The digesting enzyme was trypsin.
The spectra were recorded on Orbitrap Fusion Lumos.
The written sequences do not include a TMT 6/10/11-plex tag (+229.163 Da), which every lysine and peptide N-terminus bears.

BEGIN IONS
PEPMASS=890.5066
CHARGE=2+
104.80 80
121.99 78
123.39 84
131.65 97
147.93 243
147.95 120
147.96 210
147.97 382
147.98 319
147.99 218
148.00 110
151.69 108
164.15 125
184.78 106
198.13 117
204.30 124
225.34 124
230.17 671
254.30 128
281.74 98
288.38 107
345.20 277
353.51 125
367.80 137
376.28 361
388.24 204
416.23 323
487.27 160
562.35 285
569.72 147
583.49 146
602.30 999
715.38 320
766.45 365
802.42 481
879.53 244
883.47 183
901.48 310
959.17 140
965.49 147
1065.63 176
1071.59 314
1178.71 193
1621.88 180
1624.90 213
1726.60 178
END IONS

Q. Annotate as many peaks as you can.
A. 230.17 whole tag, 345.20 b1, 376.28 y1, 388.24 a2, 416.23 b2, 487.27 b3, 562.35 y2, 602.30 b4, 715.38 b5, 766.45 y4, 802.42 b6, 879.53 y5, 883.47 b7-H2O, 901.48 b7, 1065.63 y7, 1071.59 b9, 1178.71 y8

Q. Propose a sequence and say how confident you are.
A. DAADLSVLGFWK, probability 99%

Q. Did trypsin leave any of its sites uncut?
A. Count: 0.

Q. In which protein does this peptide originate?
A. Rho GTPase-activating protein 21 (ARHGAP21, A0A8C0NJ06), residues 1825 to 1836.